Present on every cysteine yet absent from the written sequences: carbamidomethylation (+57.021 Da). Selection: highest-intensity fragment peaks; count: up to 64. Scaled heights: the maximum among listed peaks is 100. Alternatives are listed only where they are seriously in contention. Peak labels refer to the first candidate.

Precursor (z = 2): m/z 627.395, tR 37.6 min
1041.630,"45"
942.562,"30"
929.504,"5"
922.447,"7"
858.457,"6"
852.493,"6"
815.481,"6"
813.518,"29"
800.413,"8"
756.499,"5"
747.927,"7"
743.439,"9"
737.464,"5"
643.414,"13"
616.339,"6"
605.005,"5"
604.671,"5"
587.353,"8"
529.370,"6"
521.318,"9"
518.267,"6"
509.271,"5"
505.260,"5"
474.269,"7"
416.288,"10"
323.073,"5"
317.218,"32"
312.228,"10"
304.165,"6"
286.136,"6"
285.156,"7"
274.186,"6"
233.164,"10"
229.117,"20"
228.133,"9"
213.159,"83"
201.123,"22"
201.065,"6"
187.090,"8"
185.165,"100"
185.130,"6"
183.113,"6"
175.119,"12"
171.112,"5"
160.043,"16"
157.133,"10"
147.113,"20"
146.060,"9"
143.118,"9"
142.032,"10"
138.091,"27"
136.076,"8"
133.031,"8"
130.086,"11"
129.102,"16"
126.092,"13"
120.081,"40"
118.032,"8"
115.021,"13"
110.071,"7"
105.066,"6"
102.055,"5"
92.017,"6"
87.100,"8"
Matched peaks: y1 +K at 147.113, y2 +K(ac) at 317.218, y3 +V at 416.288, y4 +L at 529.370, y5 +N at 643.414, y6 +I at 756.499, y7 +G at 813.518, y8 +E at 942.562, y9 +V at 1041.630, y9²⁺ at 521.318, b2 +VI at 213.159, b3 +V at 312.228, y1-H2O at 129.102, y1-NH3 at 130.086, a2 at 185.165, internal-GI at 171.112, internal-VE-CO at 201.123, internal-IN at 228.133, internal-VE at 229.117, internal-GIN at 285.156, immonium E at 102.055, immonium K(ac)-NH3 at 126.092, immonium K(ac) at 143.118
Matches:
  VIVEGINLVK(ac)K	90%
Mods: acetylation on K10
Elemental formula: C58H104N14O16
Share of listed intensity explained: 59%
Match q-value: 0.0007

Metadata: The sample: method: data-dependent acquisition. Protease: trypsin. Frag. method: HCD.